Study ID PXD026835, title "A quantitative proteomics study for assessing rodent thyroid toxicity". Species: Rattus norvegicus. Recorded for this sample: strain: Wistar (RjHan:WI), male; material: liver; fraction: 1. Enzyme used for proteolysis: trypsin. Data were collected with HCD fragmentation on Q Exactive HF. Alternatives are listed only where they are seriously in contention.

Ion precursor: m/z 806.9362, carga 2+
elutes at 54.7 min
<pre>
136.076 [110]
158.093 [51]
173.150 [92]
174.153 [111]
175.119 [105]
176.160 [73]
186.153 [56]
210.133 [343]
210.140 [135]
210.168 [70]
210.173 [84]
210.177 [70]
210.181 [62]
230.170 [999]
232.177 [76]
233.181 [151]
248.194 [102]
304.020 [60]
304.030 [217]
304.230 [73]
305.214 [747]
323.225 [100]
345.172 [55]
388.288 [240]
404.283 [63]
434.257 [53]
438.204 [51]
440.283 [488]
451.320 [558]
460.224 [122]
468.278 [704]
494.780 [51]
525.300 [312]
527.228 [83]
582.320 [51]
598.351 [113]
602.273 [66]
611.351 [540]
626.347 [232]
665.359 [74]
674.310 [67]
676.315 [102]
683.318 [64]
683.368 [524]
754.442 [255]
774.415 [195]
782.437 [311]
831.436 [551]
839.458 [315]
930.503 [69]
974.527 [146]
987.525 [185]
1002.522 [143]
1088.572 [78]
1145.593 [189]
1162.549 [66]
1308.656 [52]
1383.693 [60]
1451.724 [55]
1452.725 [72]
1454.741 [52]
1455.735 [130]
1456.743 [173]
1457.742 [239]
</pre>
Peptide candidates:
#1 (tmtpro)-YGTGVGYC(cam)K(tmtpro), probability 0.99
Modified residues: a TMTpro tag on the N-terminus, carbamidomethylation on C8 and a TMTpro tag on K9
Molecular formula: C60[13C]14H115N13[15N]4O20S
Calculated monoisotopic mass: 1611.8576 Da
Precursor error: +0.1 ppm
Share of listed intensity explained: 58%
Source protein: Acyl-CoA dehydrogenase family member 11 (Acad11, B3DMA2)
Position in protein: 167-175
Measured neutral mass: 1611.858 Da
Order taken from the database: none
Matched peaks: 451.320 y(1) +K(tmtpro), 611.351 y(2) +C(cam), 774.415 y(3) +Y, 831.436 y(4) +G, 930.503 y(5) +V, 987.525 y(6) +G, 1088.572 y(7) +T, 1145.593 y(8) +G, 468.278 b(1) +(tmtpro)-Y, 525.300 b(2) +G, 626.347 b(3) +T, 683.368 b(4) +G, 782.437 b(5) +V, 839.458 b(6) +G, 1002.522 b(7) +Y, 1162.549 b(8) +C(cam), 665.359 b(4)-H2O, 440.283 a(1), 598.351 a(3), 754.442 a(5), 974.527 a(7), 136.076 imm(Y), 305.214 cleaved tag